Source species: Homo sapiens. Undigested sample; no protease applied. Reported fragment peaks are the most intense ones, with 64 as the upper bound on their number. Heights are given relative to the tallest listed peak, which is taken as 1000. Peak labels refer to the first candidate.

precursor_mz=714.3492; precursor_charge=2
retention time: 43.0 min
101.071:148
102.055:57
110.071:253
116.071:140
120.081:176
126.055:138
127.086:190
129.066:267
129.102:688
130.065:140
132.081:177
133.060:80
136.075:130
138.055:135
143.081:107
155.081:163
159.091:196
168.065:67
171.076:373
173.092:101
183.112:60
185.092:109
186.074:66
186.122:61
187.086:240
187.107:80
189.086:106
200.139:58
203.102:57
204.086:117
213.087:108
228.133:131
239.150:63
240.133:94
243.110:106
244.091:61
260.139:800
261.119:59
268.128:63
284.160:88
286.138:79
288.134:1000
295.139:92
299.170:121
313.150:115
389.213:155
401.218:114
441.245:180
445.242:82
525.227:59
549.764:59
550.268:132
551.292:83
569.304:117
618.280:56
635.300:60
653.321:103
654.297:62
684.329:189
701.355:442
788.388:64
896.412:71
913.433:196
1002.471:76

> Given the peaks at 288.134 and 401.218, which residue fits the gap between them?
A residue mass of 113.084, that of leucine or isoleucine (L/I), matches the observed gap of 113.084.

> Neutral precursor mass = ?
Result 1426.684 Da; calc: (m/z − 1.00728) × 2.

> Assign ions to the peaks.
101.071 is Imm-Q; 133.060 is y1; 159.091 is Imm-W; 243.110 is y2-H2O; 244.091 is y2-NH3; 260.139 is a2; 261.119 is y2; 288.134 is b2; 295.139 is internal-PSQ-H2O; 313.150 is internal-PSQ; 389.213 is y3; 401.218 is b3; 441.245 is internal-PSQK; 525.227 is internal-PDPSQ; 569.304 is internal-PSQKQ; 653.321 is internal-PDPSQK; 684.329 is y6-NH3; 701.355 is y6; 896.412 is y8-NH3; 913.433 is y8

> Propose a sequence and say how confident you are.
TWLNPDPSQKQN (99%)

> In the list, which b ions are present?
b2 and b3.

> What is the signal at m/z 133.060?
Assignment for m/z 133.060: y1, i.e. the last residue (N), charge 1+.

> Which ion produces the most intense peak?
That peak, m/z 288.134, is b2: the first 2 residues (TW), charge 1+.